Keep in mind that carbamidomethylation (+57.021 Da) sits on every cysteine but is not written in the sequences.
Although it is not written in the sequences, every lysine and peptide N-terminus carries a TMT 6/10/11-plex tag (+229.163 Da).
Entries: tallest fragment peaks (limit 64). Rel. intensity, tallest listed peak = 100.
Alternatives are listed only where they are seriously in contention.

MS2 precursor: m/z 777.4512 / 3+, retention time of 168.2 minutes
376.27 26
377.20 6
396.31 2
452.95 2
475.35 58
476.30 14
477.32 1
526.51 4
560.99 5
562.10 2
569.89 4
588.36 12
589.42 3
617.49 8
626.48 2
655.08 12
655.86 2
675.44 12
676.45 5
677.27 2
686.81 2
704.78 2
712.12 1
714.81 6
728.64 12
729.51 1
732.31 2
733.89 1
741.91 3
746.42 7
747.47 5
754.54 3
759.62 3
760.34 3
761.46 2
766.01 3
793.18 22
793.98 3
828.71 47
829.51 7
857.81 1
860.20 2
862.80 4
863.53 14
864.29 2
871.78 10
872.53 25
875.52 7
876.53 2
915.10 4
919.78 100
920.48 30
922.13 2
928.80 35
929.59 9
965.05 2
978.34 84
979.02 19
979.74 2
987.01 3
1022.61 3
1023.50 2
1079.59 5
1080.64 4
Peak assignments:
- y1, 376.27
- y1 isotope, 377.20
- y2, 475.35
- y2 isotope, 476.30
- b8^2+, 569.89
- y3, 588.36
- y3 isotope, 589.42
- b9-H2O^2+, 617.49
- b9^2+, 626.48
- b10^2+, 655.08
- y4, 675.44
- y4 isotope, 676.45
- b11^2+, 728.64
- y5, 746.42
- b12^2+, 793.18
- b13^2+, 828.71
- y6, 875.52
- y6 isotope, 876.53
- b15-H2O^2+, 919.78
- b15^2+, 928.80
- b16^2+, 978.34
- y7, 1022.61
- y7 isotope, 1023.50
- y8, 1079.59
- y8 isotope, 1080.64
Matches:
- DIIHTIESLGFEASLVK [confident]
PTMs: only the fixed ones | Elemental formula: C101[13C]8H178N22[15N]2O31 | Theoretical neutral mass: 2329.3299 Da | Precursor error: +0.8 ppm | Share of listed intensity explained: 72% | Protein: Copper-transporting ATPase 1 (ATP7A, Q04656) | Protein positions: 617-633 | Species: Homo sapiens | Neutral mass: 2329.332 Da

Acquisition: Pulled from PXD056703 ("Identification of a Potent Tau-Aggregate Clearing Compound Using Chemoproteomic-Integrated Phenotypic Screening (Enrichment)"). This sample is of Homo sapiens origin. Sample details: strain: SH-SY5Y; material: cell lysate; extract: streptavidin enrichment of probe-labelled proteins. The protease here was trypsin. Setup: Orbitrap Fusion Lumos, CID. Fragments were measured at unit resolution, so match them within 0.5 m/z.